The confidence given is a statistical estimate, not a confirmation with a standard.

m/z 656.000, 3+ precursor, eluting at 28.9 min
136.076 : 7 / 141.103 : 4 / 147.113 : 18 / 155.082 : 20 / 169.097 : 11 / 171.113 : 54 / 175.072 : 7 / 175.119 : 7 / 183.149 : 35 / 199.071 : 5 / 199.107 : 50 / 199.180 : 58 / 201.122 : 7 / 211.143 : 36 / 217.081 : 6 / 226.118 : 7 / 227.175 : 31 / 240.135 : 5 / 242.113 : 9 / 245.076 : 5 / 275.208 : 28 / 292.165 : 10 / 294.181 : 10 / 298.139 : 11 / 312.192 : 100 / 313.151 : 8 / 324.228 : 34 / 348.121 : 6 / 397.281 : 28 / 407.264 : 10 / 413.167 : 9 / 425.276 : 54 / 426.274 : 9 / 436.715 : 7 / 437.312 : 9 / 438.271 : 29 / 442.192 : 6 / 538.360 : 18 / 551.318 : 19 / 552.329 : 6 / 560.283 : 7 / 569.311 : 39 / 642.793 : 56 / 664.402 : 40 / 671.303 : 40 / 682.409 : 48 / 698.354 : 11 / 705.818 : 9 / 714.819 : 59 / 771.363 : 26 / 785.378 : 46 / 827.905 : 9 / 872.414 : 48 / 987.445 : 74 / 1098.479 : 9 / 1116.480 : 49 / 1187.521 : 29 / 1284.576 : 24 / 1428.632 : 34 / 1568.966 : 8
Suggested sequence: TPLIISGPAEDSSEMYKK (confidence 99%)
Molecular formula: C86H140N20O30S; Intensity explained: 92%; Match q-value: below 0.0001; Order not fixed by the main ion series: T1-P2
Identified fragments: immonium Y = 136.076; int(PA-CO) = 141.103; y1 = 147.113; int(GP) = 155.082; int(PA) = 169.097; a2 = 171.113; int(SS) = 175.072; int(PL-CO) = 183.149; int(SE-H2O) = 199.071; b2 = 199.107; int(LI-CO) = 199.180; int(IS) = 201.122; int(PL) = 211.143; int(SE) = 217.081; int(GPA) = 226.118; int(LI) = 227.175; int(SGP) = 242.113; int(ED) = 245.076; y2 = 275.208; int(YK) = 292.165; b3-H2O = 294.181; int(PAE) = 298.139; b3 = 312.192; int(SGPA) = 313.151; int(PLI) = 324.228; int(SEM) = 348.121; a4 = 397.281; b4-H2O = 407.264; int(PAED) = 413.167; b4 = 425.276; y7 2+ = 436.715; int(PLII) = 437.312; y3 = 438.271; b5 = 538.360; y4 = 569.311; y11 2+ = 642.793; b7-H2O = 664.402; y12 2+ = 671.303; b7 = 682.409; y5 = 698.354; y13-H2O 2+ = 705.818; y13 2+ = 714.819; y14 2+ = 771.363; y15 2+ = 827.905; y7 = 872.414; y8 = 987.445; y9-H2O = 1098.479; y9 = 1116.480; y10 = 1187.521; y11 = 1284.576; y13 = 1428.632

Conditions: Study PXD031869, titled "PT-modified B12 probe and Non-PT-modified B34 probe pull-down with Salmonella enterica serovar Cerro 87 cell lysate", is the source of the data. Species: Salmonella enterica subsp. enterica serovar Cerro. Experimental condition: strain: Cerro 87; material: cell lysate pull-down; medium: LB; treatment: PT-modified DNA probe B12 pull-down. Digestion protease: trypsin. Which instrument? Q Exactive.